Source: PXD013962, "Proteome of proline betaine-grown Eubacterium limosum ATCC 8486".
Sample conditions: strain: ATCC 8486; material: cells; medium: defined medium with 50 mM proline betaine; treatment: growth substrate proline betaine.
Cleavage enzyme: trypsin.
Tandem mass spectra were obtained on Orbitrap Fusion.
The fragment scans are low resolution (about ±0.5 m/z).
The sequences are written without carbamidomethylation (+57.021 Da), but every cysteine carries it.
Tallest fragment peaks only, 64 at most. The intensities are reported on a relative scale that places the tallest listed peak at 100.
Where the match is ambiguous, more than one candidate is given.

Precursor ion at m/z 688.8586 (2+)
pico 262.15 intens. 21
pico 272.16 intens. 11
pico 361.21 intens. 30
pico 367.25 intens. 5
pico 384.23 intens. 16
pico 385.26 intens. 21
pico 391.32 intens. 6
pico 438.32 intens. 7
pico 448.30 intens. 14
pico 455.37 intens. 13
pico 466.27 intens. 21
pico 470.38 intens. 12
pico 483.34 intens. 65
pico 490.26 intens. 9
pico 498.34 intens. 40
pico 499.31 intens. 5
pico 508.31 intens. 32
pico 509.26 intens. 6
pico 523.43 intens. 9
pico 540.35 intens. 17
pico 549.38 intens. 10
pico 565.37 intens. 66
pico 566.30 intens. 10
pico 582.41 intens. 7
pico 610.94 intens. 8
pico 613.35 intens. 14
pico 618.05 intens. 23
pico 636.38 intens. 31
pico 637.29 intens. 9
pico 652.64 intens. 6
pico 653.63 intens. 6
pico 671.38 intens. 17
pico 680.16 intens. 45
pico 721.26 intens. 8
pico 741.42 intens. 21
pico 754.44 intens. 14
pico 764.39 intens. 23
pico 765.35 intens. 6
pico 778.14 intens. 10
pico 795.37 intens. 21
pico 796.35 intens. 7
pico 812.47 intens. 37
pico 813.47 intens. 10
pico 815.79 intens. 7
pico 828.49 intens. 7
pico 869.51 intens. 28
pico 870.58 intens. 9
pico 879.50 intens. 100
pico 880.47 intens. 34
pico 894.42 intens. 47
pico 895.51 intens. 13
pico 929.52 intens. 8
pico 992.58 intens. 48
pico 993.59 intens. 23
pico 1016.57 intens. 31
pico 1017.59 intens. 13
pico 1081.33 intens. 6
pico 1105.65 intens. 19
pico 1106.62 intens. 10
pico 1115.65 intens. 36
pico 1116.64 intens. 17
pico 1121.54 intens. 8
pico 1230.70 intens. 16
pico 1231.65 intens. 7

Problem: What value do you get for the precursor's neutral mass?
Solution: Take the m/z, subtract 1.00728, multiply what remains by 2, and you get 1375.703 Da.

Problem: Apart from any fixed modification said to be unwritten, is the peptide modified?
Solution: No, none to report.

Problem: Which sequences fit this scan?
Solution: AAELLDQAGFVDK
Est. probability: 0.99
Close rivals: none found

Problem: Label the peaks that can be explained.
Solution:
y2	262.15
y3	361.21
y4	508.31
y5	565.37
y6	636.38
y7	764.39
y8	879.50
y9	992.58
y10	1105.65
y11 2+	618.05
b3	272.16
b4	385.26
b5	498.34
b6	613.35
b7	741.42
b8	812.47
b9	869.51
b10	1016.57
b11	1115.65
b12	1230.70
y4-H2O	490.26
b4-H2O	367.25
b8-NH3	795.37
a5	470.38
precursor-H2O 2+	680.16
b5 M+1	499.31
y4 M+1	509.26
y5 M+1	566.30
y6 M+1	637.29
y7 M+1	765.35
b8-NH3 M+1	796.35
b8 M+1	813.47
b9 M+1	870.58
y8 M+1	880.47
y9 M+1	993.59
b10 M+1	1017.59
y10 M+1	1106.62
b11 M+1	1116.64
b12 M+1	1231.65

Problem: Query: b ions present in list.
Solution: b3, b4, b5, b6, b7, b8, b9, b10, b11 and b12.

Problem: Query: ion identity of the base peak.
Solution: The identity of the m/z 879.50 peak is y8: the last 8 residues (DQAGFVDK), charge 1+.

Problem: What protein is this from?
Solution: ABC transporter substrate-binding protein (PTZ04_10060, A0ABT5URK6), residues 355 to 367 (not unique: other genes encoding it, 2).

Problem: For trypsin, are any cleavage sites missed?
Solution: It has none.